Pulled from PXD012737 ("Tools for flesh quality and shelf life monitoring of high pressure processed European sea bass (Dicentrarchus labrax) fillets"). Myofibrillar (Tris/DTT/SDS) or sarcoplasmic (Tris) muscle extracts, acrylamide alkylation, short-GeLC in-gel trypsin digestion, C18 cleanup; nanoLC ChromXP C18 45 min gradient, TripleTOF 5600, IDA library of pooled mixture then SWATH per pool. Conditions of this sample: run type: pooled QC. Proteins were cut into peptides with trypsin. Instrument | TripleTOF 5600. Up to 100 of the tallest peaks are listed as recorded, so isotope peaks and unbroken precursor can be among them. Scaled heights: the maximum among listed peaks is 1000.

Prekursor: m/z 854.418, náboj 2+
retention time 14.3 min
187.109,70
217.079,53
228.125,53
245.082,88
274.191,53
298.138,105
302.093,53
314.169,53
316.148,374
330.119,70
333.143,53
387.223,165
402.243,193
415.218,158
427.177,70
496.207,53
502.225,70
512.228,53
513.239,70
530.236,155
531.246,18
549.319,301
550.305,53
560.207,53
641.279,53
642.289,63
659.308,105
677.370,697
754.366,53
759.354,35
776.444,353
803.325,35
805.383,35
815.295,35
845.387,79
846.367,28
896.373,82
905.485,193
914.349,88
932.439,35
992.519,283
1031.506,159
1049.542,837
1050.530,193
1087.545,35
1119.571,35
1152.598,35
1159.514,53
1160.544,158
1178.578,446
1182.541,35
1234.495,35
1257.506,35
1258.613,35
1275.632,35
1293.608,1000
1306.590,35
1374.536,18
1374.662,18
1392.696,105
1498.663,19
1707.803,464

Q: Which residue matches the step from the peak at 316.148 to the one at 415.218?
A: The spacing of 99.070 matches valine (V), whose residue mass is 99.068.

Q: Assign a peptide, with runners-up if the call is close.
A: VTDVDEGSEVQFQVR
ID confidence: 99%

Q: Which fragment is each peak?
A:
274.191  y2 +VR
402.243  y3 +Q
549.319  y4 +F
677.370  y5 +Q
776.444  y6 +V
905.485  y7 +E
992.519  y8 +S
1049.542  y9 +G
1178.578  y10 +E
1293.608  y11 +D
1392.696  y12 +V
754.366  y13++ +D
316.148  b3 +VTD
415.218  b4 +V
530.236  b5 +D
1159.514  b11
1306.590  b12 +F
1031.506  y9-H2O
1374.662  y12-H2O
298.138  b3-H2O
512.228  b5-H2O
641.279  b6-H2O
387.223  a4

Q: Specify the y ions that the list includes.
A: y2, y3, y4, y5, y6, y7, y8, y9, y10, y11, y12 and y13.

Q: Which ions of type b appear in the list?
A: b3, b4, b5, b11 and b12.